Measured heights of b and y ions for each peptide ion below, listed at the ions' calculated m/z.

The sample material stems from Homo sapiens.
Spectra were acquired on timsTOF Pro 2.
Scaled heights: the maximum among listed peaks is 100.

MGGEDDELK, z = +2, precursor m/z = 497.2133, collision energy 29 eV
260.1969[17%] y_2, 389.2395[49%] y_3, 504.2664[54%] y_4
619.2933[100%] y_5, 734.2297[33%] b_7, 748.3359[35%] y_6
805.3574[49%] y_7, 862.3788[82%] y_8

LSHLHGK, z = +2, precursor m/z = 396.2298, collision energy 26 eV
338.1823[44%] b_3, 341.1932[100%] y_3, 451.2664[39%] b_4
454.2773[65%] y_4, 588.3253[33%] b_5, 591.3362[36%] y_5
645.3467[23%] b_6, 678.3682[58%] y_6

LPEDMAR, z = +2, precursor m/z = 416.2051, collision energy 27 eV
246.1561[62%] y_2, 377.1966[42%] y_3, 455.2137[43%] b_4
492.2235[53%] y_4, 621.2661[100%] y_5, 718.3188[94%] y_6

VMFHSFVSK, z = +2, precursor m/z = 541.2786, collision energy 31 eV
234.1448[44%] y_2, 333.2133[52%] y_3, 378.1846[8%] b_3
480.2816[38%] y_4, 515.2435[21%] b_4, 567.3137[100%] y_5
602.2755[65%] b_5, 704.3726[67%] y_6, 749.3439[42%] b_6
851.4410[91%] y_7, 982.4815[33%] y_8

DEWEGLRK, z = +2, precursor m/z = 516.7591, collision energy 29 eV
245.0768[37%] b_2, 416.2980[43%] y_3, 431.1561[43%] b_3
473.3195[100%] y_4, 602.3621[44%] y_5, 788.4413[41%] y_6
886.4053[8%] b_7

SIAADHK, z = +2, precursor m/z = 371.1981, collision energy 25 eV
201.1234[6%] b_2, 284.1717[30%] y_2, 399.1987[12%] y_3
470.2358[18%] y_4, 541.2729[100%] y_5, 654.3569[19%] y_6

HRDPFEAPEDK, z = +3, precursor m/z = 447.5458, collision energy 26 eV
262.1397[58%] y_2, 327.1613[100%] b_5++, 391.6826[60%] b_6++
409.1942[45%] b_3, 427.2012[73%] b_7++, 466.7216[65%] y_8++
488.2351[72%] y_4, 506.2470[13%] b_4, 540.2489[58%] b_9++
559.2722[60%] y_5, 597.7623[68%] b_10++, 602.2856[38%] y_10++
653.3154[54%] b_5, 688.3148[51%] y_6, 782.3580[41%] b_6
853.3951[13%] b_7, 932.4360[50%] y_8

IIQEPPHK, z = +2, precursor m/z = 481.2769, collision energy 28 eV
227.1754[21%] b_2, 284.1717[21%] y_2, 355.2340[12%] b_3
381.2245[39%] y_3, 478.2773[100%] y_4, 484.2766[12%] b_4
581.3293[20%] b_5, 607.3198[31%] y_5, 735.3784[46%] y_6
815.4410[11%] b_7, 848.4625[43%] y_7

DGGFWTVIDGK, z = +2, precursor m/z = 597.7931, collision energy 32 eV
230.0771[54%] b_3, 319.1612[34%] y_3, 432.2453[100%] y_4
531.3137[40%] y_5, 563.2249[60%] b_5, 632.3614[54%] y_6
818.4407[64%] y_7, 965.5091[15%] y_8

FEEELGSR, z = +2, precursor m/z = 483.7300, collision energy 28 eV
262.1510[16%] y_2, 277.1183[14%] b_2, 319.1725[42%] y_3
406.1609[8%] b_3, 432.2565[91%] y_4, 535.2035[12%] b_4
561.2991[26%] y_5, 690.3417[100%] y_6, 819.3843[45%] y_7

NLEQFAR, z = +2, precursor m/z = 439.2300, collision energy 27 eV
246.1561[46%] y_2, 357.1768[45%] b_3, 393.2245[68%] y_3
521.2831[80%] y_4, 632.3038[57%] b_5, 650.3256[100%] y_5
763.4097[49%] y_6